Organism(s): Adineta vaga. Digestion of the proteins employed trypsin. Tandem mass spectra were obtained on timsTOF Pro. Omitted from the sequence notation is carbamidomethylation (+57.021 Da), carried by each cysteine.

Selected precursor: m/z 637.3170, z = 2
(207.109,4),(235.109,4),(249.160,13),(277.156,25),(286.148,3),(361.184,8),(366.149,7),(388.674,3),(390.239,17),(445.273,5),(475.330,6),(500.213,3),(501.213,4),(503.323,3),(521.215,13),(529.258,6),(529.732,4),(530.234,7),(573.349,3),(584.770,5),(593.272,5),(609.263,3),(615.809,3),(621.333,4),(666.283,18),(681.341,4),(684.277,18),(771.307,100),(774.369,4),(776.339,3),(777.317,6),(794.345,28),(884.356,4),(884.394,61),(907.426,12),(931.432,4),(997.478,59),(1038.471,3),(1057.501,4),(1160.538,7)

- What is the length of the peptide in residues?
  It has 10 residues.

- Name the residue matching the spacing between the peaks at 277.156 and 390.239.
  Measured gap 113.083 versus residue mass 113.084: a match to leucine or isoleucine (L/I).

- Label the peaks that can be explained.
  249.160,a2
277.156,b2
286.148,y2-H2O
361.184,y3
390.239,b3
475.330,a4
503.323,b4
521.215,y4
684.277,y5
771.307,y6
884.394,y7
997.478,y8
1160.538,y9

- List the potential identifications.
  LYLISYCGER
Estimated probability: 99%
Looks chimeric with: SFMIQGGDFDR (2+, m/z 636.79): b2 235.109, b3 366.149, y5 609.263, y6 666.283, y7 794.345, y8 907.426, y9 1038.471